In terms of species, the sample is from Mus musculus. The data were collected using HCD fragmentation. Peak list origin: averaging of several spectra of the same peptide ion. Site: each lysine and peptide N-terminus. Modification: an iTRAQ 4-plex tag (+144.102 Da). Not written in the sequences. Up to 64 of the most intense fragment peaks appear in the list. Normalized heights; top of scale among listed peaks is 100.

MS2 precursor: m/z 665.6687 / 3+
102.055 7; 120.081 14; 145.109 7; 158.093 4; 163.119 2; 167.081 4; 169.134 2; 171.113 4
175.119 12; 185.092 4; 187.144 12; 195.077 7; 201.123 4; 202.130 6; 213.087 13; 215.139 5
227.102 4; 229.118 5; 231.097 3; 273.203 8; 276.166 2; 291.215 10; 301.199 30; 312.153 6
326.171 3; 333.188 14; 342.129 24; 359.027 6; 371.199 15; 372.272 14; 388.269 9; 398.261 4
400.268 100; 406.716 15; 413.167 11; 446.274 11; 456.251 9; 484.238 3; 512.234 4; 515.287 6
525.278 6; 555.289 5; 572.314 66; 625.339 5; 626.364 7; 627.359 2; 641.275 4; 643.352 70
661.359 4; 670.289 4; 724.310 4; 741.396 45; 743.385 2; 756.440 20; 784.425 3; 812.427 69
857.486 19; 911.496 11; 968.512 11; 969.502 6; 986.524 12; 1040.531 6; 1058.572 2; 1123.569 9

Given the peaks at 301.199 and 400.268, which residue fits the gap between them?
A difference of 99.069 is observed; it matches valine (V), residue mass 99.068.

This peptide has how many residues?
18 residues in total.

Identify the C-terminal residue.
Arginine, R.

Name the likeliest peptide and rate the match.
  GVVPEDAVETLAGS(ph)LGTR 99%

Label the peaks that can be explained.
ion	m/z
E immonium	102.055
tag ion	145.109
y1-17	158.093
int AV	171.113
y1	175.119
int TL-28	187.144
int VE-28	201.123
b1	202.130
int ET-18	213.087
int TL	215.139
int PE	227.102
int VE	229.118
int ET	231.097
a2	273.203
y2	276.166
b2	301.199
int VPE	326.171
y3	333.188
int PED	342.129
a3	372.272
b3	400.268
int PEDA	413.167
y4	446.274
int PEDAV	512.234
y6-98	572.314
b5	626.364
b5+i	627.359
int PEDAVE	641.275
y7-98	643.352
y6	670.289
b6	741.396
y8-98	756.440
a7	784.425
b7	812.427
y9-98	857.486
b8	911.496
y10-98	986.524
b9	1040.531
b10-18	1123.569